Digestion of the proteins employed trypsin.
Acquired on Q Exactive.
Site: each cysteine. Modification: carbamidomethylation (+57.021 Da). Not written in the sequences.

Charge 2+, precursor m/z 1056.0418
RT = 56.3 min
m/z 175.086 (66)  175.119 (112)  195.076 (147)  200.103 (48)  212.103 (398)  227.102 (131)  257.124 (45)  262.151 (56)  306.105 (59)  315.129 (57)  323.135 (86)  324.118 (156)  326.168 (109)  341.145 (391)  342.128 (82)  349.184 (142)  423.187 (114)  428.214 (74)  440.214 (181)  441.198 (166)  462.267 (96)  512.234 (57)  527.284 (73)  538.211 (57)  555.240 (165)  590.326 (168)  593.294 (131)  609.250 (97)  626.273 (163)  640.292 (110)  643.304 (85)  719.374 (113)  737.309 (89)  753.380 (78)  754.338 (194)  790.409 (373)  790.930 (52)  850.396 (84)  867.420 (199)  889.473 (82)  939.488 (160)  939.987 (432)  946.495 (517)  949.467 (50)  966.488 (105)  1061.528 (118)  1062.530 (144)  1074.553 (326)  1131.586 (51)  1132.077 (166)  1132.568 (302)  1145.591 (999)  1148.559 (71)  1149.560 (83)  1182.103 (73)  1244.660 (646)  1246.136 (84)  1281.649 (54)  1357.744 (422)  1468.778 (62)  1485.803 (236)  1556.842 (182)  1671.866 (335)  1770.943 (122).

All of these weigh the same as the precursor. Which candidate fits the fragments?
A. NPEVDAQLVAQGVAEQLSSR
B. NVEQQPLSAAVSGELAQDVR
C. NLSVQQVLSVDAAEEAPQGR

Candidate A, NPEVDAQLVAQGVAEQLSSR.

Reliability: 99%
Interpreted peaks:
mz,ion
175.119,y1+
195.076,b2-NH3+
200.103,internal-AQ
212.103,b2+
227.102,internal-PE
257.124,internal-AQG
262.151,y2+
315.129,internal-DAQ
323.135,b3-H2O+
324.118,b3-NH3+
341.145,b3+
349.184,y3+
423.187,b4-NH3+
428.214,internal-DAQL
440.214,b4+
441.198,internal-PEVD
462.267,y4+
512.234,internal-PEVDA
538.211,b5-NH3+
555.240,b5+
590.326,y5+
609.250,b6-NH3+
626.273,b6+
640.292,internal-PEVDAQ
719.374,y6+
737.309,b7-NH3+
754.338,b7+
790.409,y7+
850.396,b8-NH3+
867.420,b8+
889.473,y8+
946.495,y9+
949.467,b9-NH3+
966.488,b9+
1074.553,y10+
1145.591,y11+
1148.559,b11-NH3+
1149.560,b11-NH3+ 13C
1244.660,y12+
1357.744,y13+
1468.778,y14-NH3+
1485.803,y14+
1556.842,y15+
1671.866,y16+
1770.943,y17+